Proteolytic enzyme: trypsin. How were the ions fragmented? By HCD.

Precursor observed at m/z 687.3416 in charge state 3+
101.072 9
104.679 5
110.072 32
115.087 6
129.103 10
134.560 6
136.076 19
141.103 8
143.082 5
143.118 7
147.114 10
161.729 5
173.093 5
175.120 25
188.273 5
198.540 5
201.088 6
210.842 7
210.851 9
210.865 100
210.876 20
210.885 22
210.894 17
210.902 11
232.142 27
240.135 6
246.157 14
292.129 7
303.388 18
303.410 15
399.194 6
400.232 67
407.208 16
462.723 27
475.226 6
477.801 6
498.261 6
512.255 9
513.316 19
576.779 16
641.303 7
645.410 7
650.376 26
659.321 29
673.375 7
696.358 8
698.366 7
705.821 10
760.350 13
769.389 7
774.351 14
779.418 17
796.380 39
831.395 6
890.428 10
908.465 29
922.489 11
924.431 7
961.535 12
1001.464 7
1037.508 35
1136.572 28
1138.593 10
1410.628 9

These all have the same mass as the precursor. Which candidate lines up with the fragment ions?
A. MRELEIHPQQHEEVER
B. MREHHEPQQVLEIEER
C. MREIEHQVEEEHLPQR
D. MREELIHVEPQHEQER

MREIEHQVEEEHLPQR (C). How many b and y ions match? 2 for A, 1 for B, 18 for C and 2 for D.

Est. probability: 0.99
Identified fragments: 400.232: y3 | 796.380: b6 | 1037.508: y8 | 110.072: immonium H | 659.321: b5 | 908.465: y7 | 1136.572: y9 | 462.723: b7(2+) | 650.376: y5 | 175.120: y1 | 513.316: y4 | 779.418: y6 | 576.779: b9(2+) | 774.351: b12(2+) | 705.821: b11(2+) | 512.255: b8(2+) | 101.072: immonium Q | 1410.628: b11 | 924.431: b7 | 641.303: b10(2+)